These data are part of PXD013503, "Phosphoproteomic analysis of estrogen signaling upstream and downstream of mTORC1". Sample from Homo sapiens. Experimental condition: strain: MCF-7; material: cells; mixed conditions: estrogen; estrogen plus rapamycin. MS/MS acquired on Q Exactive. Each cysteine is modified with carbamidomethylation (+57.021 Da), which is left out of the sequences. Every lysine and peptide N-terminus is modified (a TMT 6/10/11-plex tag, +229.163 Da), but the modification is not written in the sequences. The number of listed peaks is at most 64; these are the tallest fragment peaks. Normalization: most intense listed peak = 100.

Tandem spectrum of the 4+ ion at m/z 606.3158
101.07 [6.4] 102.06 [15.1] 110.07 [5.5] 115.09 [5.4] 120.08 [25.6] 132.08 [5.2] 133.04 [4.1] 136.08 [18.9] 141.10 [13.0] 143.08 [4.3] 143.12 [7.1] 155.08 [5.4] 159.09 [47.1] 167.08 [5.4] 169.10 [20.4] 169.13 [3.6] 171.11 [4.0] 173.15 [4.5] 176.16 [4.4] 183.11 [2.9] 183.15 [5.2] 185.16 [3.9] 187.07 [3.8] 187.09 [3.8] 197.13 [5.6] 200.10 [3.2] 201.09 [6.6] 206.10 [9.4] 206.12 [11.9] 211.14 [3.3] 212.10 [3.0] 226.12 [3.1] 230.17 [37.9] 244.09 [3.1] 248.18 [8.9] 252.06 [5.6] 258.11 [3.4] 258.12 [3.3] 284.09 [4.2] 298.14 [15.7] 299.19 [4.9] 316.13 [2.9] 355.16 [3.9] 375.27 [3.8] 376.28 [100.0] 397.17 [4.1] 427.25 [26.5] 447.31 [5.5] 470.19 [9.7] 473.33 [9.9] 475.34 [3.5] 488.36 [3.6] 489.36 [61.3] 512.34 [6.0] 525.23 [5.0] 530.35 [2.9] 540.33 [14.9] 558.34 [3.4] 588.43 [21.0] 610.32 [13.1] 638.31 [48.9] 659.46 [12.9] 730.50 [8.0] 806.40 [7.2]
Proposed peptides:
* S[Phospho]QLPAEGDAGAEWAAAVLK 99%
Modified residues: phosphorylation on S1
Calculated monoisotopic mass: 2421.2347 Da
Precursor mass error: -0.2 ppm
Intensity explained: 74%
Cleavages seen: 9 of 18
Source protein: Mediator of DNA damage checkpoint protein 1 (MDC1, Q14676)
Species: Homo sapiens
Stretches of unproven order: P4-A5, E6-A14
Ion assignments: immonium Q (101.07), immonium E (102.06), int AA-CO (115.09), int PA-CO (141.10), int AA (143.08), int AV-CO (143.12), immonium W (159.09), int PA (169.10), int AV (171.11), int LP-CO (183.15), int EG (187.07), int AGA (200.10), int AE (201.09), int LP (211.14), intact tag (230.17), int GDA (244.09), int AEG (258.11), int WA (258.12), int PAE (298.14), int EW (316.13), int PAEG (355.16), y1 (376.28), b1 (397.17), b2-H3PO4 (427.25), int PAEGD (470.19), y2 (489.36), b2 (525.23), b3-H3PO4 (540.33), y3 (588.43), a3 (610.32), b3 (638.31), y4 (659.46), y5 (730.50), b5 (806.40)